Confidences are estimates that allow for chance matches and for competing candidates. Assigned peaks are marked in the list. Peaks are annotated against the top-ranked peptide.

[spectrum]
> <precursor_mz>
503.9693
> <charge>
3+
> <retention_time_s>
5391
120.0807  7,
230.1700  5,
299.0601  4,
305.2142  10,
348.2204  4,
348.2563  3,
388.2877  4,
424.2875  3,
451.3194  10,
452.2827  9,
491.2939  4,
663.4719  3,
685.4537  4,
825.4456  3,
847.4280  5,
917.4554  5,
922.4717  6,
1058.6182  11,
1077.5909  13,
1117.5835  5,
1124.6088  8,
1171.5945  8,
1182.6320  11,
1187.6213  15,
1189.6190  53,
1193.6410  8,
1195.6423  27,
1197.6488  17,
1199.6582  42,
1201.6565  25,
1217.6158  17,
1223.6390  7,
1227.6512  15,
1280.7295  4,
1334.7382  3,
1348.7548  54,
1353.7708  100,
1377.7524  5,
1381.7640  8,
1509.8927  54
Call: unassigned

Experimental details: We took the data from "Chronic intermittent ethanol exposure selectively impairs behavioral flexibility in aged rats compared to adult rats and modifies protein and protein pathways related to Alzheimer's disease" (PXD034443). organism=Rattus norvegicus. The sample: material: hippocampus; time: young adult (8 weeks old at start); tmt mix: ethanol gavage and water gavage rats; fraction: 19. Proteins were digested with trypsin. Mass spectrometer used: Q Exactive HF.